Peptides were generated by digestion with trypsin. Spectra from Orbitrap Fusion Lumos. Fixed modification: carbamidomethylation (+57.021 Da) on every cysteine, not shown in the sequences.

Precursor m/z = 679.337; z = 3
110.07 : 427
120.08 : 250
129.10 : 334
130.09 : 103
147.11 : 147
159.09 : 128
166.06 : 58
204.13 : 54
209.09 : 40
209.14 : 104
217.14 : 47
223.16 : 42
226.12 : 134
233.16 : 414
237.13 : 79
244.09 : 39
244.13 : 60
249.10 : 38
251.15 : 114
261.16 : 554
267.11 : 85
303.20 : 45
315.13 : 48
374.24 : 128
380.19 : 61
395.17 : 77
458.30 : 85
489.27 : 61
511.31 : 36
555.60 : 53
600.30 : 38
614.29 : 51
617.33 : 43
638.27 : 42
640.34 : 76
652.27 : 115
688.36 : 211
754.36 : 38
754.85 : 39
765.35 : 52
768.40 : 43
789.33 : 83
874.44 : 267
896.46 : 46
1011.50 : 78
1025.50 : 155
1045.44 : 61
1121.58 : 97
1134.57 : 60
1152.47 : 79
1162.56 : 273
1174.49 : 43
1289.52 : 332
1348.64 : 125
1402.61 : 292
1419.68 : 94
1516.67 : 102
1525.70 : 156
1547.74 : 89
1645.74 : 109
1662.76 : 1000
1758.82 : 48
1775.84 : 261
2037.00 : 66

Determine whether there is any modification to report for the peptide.
Negative.

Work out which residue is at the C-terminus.
K = lysine.

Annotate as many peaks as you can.
| m/z | ion |
|---|---|
| 147.11 | y1 |
| 489.27 | y4 |
| 617.33 | y5 |
| 688.36 | y6 |
| 874.44 | y7 |
| 1011.50 | y8 |
| 1525.70 | y12 |
| 261.16 | b2 |
| 374.24 | b3 |
| 511.31 | b4 |
| 640.34 | b5 |
| 768.40 | b6 |
| 896.46 | b7 |
| 1025.50 | b8 |
| 1162.56 | b9 |
| 1348.64 | b10 |
| 1419.68 | b11 |
| 1547.74 | b12 |
| 1662.76 | b13 |
| 1775.84 | b14 |
| 129.10 | y1-H2O |
| 130.09 | y1-NH3 |
| 244.13 | y2-NH3 |
| 600.30 | y5-NH3 |
| 754.36 | y12-H2O²⁺ |
| 754.85 | y12-NH3²⁺ |
| 1645.74 | b13-NH3 |
| 1758.82 | b14-NH3 |
| 233.16 | a2 |
| 1134.57 | a9 |
| 223.16 | int(IH-CO) |
| 244.09 | int(QD) |
| 249.10 | int(HE-H2O) |
| 251.15 | int(IH) |
| 267.11 | int(HE) |
| 315.13 | int(AQD) |
| 380.19 | int(IHE) |
| 395.17 | int(HEQ) |
| 110.07 | imm H |
| 120.08 | imm F |
| 159.09 | imm W |

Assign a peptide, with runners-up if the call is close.
1) FLIHEQQEHWAQDLNK (99%)

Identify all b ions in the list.
b2, b3, b4, b5, b6, b7, b8, b9, b10, b11, b12, b13 and b14.